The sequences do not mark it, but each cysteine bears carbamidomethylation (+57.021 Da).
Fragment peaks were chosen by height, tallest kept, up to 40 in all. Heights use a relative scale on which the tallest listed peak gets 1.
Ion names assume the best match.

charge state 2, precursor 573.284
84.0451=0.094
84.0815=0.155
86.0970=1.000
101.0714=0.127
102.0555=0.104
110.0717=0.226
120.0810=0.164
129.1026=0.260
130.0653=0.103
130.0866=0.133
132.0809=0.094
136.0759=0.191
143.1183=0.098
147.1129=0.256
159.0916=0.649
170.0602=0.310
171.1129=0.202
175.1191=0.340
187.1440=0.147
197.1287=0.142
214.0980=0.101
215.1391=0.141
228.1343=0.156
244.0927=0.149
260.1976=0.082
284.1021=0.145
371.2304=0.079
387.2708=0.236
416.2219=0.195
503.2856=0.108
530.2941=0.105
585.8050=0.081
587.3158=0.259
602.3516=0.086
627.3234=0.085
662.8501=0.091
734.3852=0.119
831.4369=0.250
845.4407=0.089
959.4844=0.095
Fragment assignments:
immonium Q-NH3	84.0451
immonium K-NH3	84.0815
immonium L/I	86.0970
immonium Q	101.0714
y1-H2O	129.1026
y1-NH3	130.0866
y1	147.1129
immonium W	159.0916
y2	260.1976
b2-NH3	284.1021
y3-NH3	371.2304
y4	503.2856
y5	602.3516
y7	845.4407
y8	959.4844
Interpretation: WNDQVDQLK (99%)
Modified residues: none; Share of listed intensity explained: 45%; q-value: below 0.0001; Source protein: TPR_MLP1_2 domain-containing protein (CELE_Y39G10AR.11, Q95XR6); Position in protein: 702-710; Measured neutral mass: 1144.553 Da; Order not shown by the fragments: D3-Q4, D6-Q7
Probably co-isolated: LGGSPFGPAGTGK [z=2] - b2 171.1129, b3 228.1343, y6 530.2941, y7 587.3158, y8 734.3852, y9 831.4369

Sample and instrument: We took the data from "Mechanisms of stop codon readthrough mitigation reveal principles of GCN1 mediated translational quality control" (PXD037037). Species listed for the study: Caenorhabditis elegans and Homo sapiens. Enzyme used for proteolysis: trypsin. Fragmentation was carried out by HCD, with Q Exactive HF as the instrument.